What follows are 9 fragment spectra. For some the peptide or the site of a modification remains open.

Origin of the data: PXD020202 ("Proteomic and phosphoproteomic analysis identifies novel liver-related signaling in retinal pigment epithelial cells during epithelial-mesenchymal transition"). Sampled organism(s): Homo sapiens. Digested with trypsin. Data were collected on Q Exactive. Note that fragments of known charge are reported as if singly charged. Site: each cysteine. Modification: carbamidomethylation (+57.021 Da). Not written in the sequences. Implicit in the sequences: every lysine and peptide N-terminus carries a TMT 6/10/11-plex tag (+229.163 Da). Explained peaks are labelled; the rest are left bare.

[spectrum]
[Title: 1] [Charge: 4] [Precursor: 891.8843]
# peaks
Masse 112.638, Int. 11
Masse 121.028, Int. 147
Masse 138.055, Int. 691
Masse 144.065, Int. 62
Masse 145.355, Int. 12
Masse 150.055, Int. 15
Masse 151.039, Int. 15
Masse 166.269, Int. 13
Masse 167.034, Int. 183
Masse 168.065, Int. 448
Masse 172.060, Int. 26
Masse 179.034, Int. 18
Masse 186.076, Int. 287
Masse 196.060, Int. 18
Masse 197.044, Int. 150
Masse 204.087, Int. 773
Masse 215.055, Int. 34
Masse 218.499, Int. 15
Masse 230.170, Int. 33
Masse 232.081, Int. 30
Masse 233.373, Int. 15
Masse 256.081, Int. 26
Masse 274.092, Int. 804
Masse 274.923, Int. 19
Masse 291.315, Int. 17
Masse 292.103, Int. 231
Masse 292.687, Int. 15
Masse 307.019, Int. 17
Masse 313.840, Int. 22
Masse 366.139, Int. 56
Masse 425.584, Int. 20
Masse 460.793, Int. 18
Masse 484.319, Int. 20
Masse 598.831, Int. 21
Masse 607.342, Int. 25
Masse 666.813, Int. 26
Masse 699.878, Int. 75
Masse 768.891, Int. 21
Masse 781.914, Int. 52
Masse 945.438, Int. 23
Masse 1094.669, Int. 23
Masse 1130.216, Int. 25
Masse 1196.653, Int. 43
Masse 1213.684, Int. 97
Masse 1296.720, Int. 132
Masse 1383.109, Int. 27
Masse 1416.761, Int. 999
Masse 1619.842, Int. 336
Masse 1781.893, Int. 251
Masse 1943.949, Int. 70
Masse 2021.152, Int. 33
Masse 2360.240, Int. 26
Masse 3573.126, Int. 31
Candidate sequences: unknown

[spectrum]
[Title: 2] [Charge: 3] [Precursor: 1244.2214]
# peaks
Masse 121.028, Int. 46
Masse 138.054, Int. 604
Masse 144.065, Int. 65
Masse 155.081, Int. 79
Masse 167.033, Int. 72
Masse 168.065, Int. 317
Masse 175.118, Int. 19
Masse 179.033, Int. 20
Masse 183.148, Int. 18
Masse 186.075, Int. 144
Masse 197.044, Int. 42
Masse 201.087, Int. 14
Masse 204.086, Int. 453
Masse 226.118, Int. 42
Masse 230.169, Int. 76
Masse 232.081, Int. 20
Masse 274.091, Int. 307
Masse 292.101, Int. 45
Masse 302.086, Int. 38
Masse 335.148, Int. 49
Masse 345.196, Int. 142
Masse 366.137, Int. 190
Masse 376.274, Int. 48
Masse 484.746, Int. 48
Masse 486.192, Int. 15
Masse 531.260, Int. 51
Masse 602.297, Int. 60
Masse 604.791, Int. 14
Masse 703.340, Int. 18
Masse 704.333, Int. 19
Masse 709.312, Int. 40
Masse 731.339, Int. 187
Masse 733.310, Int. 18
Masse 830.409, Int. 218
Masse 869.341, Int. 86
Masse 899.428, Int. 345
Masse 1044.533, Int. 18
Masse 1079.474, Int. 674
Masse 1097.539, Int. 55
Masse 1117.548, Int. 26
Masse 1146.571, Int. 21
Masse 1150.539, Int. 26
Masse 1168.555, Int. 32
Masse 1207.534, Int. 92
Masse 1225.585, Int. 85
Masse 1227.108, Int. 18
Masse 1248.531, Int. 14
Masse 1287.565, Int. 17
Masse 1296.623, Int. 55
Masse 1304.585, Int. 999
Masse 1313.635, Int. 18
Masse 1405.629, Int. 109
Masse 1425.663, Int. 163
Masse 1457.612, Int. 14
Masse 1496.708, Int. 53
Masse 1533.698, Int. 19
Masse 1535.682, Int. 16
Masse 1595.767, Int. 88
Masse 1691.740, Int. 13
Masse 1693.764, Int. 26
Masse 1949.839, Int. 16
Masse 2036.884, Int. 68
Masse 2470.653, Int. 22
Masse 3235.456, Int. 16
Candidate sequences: no confident match

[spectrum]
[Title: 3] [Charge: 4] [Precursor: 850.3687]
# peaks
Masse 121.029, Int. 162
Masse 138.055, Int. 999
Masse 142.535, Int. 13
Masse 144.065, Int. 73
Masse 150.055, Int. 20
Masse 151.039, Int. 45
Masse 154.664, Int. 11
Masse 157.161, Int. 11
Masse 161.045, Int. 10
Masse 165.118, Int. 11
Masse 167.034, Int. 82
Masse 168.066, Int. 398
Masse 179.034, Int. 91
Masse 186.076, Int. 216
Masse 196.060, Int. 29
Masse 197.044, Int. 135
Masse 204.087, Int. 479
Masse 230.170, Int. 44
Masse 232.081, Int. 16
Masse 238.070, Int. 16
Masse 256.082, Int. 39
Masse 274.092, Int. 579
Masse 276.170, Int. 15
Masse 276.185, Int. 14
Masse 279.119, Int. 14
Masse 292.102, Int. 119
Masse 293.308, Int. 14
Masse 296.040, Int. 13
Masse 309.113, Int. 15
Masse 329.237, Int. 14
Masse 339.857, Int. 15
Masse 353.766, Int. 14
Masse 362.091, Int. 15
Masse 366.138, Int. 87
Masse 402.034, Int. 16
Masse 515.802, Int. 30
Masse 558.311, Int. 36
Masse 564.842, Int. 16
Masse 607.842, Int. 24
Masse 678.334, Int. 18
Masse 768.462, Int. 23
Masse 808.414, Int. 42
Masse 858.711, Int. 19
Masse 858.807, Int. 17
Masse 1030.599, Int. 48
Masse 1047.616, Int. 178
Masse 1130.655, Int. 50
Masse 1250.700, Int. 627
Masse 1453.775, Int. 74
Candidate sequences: unassigned

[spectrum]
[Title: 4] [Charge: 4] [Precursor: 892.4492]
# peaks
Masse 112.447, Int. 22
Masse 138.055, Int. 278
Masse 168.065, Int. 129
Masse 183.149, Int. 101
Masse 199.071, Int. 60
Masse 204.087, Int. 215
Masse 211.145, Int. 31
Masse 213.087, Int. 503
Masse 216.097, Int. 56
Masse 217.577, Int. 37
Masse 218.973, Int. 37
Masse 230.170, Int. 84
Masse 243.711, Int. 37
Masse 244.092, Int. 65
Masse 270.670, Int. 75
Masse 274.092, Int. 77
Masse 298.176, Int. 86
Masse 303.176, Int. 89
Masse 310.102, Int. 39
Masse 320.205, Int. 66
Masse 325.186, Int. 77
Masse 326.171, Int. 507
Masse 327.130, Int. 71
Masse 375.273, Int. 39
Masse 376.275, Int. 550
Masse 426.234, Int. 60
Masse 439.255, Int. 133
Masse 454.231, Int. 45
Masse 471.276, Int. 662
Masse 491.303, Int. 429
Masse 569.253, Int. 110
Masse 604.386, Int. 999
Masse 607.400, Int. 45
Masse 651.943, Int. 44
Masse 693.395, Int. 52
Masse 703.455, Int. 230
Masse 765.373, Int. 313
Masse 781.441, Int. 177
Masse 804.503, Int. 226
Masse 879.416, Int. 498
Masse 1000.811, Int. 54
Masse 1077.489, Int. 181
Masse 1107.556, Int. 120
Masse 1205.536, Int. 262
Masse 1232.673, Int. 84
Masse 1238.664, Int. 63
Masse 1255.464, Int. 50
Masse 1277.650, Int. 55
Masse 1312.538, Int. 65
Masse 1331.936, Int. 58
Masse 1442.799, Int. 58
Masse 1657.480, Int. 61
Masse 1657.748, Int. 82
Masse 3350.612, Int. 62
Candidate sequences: no reliable match

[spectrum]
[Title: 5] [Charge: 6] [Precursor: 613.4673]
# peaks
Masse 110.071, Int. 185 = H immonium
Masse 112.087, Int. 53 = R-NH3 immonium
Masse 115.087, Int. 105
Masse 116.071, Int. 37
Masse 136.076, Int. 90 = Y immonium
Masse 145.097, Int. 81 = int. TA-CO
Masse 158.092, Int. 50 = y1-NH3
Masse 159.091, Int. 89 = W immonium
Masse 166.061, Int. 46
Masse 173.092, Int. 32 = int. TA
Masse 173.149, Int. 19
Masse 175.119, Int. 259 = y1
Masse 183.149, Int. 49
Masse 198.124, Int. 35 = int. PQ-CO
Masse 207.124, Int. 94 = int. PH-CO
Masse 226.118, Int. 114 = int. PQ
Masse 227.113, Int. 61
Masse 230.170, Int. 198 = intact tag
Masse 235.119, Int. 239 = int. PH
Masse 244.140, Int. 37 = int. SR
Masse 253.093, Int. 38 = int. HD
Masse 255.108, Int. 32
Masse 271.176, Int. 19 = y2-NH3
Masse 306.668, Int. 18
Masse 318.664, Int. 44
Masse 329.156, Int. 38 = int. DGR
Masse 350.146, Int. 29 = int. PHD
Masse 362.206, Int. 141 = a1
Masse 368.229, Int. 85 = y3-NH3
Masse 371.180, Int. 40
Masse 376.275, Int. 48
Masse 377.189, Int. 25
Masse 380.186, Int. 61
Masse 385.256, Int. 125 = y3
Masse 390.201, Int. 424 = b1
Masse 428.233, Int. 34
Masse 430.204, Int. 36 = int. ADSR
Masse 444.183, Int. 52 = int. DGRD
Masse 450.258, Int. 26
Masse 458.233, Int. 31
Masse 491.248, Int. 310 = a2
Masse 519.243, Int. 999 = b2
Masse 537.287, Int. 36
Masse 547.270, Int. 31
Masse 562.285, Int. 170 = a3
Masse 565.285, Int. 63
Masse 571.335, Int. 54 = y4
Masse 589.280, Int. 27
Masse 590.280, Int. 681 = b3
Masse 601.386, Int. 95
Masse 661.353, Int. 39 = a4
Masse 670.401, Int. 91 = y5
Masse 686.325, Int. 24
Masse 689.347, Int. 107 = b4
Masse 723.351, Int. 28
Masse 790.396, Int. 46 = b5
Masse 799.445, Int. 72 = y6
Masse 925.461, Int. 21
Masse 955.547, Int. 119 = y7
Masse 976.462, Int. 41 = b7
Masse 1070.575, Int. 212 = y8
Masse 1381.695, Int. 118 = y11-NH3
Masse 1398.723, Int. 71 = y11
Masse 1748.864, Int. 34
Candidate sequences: {"CEAVTADSRPHSPQYPHDGRDDREVWPLR": "99%"}
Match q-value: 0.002 | Residues whose order the peaks leave open: A6-D7, S8-D18, G19-D21, P27-L28

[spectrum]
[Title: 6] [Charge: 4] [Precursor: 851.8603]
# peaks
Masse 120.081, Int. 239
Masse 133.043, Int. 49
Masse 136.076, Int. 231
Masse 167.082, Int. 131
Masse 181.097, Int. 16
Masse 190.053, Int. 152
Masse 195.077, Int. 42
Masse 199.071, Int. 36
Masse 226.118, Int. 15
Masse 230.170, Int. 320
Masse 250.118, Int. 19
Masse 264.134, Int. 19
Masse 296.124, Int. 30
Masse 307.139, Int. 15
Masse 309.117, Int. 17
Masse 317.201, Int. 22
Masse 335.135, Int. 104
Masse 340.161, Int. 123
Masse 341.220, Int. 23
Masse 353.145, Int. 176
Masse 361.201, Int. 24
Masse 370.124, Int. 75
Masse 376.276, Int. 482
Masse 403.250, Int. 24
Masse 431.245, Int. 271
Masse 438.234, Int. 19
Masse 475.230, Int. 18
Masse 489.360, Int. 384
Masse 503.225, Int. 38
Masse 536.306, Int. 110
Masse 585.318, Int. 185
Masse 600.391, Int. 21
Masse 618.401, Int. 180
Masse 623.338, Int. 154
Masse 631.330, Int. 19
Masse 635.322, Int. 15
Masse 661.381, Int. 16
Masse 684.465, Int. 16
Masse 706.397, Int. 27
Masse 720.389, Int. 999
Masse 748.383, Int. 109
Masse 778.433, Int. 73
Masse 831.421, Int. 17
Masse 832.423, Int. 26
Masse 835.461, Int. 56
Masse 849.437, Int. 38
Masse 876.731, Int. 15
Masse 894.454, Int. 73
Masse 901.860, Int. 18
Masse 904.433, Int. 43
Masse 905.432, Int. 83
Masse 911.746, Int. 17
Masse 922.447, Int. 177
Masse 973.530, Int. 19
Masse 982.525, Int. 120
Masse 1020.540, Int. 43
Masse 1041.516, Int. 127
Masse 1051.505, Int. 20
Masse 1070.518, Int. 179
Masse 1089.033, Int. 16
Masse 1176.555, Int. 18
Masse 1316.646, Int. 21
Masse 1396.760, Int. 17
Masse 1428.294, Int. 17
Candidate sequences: no peptide assigned

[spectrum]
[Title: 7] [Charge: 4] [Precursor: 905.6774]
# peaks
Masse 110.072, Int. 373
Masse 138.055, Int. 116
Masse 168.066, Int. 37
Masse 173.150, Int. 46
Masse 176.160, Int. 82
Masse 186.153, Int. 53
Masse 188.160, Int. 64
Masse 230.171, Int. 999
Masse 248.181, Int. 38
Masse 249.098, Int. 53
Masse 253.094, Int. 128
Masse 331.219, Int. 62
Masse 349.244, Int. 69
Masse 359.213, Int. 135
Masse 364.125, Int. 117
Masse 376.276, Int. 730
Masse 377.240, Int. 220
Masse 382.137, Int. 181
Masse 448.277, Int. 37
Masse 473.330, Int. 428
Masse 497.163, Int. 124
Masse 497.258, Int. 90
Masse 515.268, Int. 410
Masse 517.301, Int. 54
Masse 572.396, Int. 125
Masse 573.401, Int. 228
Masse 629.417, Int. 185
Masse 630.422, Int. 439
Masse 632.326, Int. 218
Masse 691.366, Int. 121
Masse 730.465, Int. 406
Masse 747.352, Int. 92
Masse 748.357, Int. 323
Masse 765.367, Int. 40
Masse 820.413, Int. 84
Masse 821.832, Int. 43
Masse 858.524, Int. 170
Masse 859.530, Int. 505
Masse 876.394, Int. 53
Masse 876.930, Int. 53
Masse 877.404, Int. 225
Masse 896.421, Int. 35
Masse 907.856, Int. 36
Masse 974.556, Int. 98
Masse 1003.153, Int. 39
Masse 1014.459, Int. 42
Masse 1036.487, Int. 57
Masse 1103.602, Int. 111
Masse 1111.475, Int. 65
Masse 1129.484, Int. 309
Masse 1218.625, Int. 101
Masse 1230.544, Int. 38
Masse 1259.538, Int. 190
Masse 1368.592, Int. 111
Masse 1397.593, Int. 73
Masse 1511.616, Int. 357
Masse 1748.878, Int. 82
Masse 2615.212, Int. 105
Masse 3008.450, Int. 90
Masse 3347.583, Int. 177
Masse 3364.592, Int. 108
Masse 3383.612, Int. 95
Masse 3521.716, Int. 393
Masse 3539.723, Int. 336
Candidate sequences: unassigned

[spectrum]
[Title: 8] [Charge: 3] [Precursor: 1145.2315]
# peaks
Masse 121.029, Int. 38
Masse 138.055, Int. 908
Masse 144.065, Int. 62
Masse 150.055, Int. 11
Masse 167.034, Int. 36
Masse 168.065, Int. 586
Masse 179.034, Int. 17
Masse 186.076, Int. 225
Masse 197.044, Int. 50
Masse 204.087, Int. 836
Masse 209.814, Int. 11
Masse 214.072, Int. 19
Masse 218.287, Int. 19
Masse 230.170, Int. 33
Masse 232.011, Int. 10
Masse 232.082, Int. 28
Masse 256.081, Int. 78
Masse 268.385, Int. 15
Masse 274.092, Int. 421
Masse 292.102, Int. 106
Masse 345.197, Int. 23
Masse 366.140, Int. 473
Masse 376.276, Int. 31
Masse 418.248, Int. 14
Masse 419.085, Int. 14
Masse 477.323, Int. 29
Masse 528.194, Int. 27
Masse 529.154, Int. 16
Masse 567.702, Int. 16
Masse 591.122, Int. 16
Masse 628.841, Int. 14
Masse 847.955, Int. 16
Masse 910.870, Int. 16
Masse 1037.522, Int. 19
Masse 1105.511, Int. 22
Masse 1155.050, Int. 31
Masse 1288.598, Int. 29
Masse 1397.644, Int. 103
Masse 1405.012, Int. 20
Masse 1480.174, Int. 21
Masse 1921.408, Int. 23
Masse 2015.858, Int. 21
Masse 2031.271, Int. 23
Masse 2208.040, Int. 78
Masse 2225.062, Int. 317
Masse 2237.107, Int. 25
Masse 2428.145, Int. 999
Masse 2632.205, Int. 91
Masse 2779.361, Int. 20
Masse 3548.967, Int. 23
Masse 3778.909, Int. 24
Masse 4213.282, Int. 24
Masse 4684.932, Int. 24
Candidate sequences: no reliable match

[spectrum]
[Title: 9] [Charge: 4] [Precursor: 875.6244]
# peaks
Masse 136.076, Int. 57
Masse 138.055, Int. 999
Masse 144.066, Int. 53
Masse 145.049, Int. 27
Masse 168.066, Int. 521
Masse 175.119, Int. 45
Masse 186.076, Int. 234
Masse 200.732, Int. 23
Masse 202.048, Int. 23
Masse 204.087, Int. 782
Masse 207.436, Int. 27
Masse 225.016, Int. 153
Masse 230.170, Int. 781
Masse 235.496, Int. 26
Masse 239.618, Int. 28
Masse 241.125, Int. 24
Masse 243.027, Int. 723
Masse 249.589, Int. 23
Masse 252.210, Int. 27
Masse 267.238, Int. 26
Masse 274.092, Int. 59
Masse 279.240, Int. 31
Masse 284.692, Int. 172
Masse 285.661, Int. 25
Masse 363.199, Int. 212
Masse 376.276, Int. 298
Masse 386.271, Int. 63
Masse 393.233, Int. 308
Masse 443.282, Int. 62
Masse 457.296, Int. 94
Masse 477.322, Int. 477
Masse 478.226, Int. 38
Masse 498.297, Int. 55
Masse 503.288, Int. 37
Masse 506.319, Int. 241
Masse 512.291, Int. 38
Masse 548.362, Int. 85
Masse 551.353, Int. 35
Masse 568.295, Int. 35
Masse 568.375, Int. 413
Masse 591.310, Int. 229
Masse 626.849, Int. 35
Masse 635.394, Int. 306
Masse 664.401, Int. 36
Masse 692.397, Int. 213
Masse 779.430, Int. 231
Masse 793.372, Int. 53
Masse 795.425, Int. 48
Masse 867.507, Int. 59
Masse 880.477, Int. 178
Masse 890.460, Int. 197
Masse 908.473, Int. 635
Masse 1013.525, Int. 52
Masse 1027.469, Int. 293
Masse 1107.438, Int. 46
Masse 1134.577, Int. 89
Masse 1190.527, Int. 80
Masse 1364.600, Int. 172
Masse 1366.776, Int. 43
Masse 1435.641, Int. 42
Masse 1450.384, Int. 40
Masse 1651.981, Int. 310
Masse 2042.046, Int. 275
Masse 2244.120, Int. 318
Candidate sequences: no confident match